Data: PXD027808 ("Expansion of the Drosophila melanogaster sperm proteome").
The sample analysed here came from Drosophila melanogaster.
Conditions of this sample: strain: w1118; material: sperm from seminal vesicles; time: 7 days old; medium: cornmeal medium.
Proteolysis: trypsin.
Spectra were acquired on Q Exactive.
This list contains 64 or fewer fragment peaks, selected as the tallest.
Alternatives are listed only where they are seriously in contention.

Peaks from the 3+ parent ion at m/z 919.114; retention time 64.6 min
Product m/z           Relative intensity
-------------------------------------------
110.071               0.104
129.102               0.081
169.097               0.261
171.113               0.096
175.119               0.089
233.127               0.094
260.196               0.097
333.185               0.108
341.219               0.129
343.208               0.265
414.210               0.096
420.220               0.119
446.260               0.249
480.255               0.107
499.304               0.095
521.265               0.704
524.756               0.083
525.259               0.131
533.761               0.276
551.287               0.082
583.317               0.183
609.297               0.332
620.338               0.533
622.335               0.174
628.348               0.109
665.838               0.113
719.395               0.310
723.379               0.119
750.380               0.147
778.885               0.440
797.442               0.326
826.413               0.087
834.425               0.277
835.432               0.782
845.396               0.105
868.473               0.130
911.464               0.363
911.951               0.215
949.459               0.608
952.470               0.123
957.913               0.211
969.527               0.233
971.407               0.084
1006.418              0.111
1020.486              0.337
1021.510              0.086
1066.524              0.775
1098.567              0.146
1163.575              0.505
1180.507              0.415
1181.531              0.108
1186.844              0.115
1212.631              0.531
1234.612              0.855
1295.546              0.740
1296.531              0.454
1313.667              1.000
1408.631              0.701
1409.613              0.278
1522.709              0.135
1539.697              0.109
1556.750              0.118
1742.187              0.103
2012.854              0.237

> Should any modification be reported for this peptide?
Yes. The peptide carries the following: carbamidomethylation on C17.

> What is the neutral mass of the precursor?
M = (m/z − 1.00728) × 3 = 2754.320 Da.

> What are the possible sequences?
1) SVHGVAATTQNPAIIDC[Carbamidomethyl]ADDVVTSSAR	99%

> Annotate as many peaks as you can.
110.07	immonium H
169.10	b2-H2O
171.11	int. VA
175.12	y1
333.19	y3
420.22	y4
480.26	b5
521.27	y5
524.76	b11-H2O 2+
525.26	b11-NH3 2+
533.76	b11 2+
551.29	b6
609.30	b13-NH3 2+
620.34	y6
622.34	b7
665.84	b14-NH3 2+
719.40	y7
723.38	b8
834.43	y8
845.40	y16 2+
949.46	y9
952.47	b10
1020.49	y10
1066.52	b11
1163.58	b12
1180.51	y11
1234.61	b13
1295.55	y12
1408.63	y13

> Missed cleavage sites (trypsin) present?
The peptide contains none.

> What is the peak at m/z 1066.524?
What appears at m/z 1066.524 is b11, namely the first 11 residues (SVHGVAATTQN), charge 1+.

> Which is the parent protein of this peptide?
Rhea, isoform B (rhea, Q9VSL8), residues 1152 to 1178 (shared; other genes: 1).

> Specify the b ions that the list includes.
b5, b6, b7, b8, b10, b11, b12 and b13.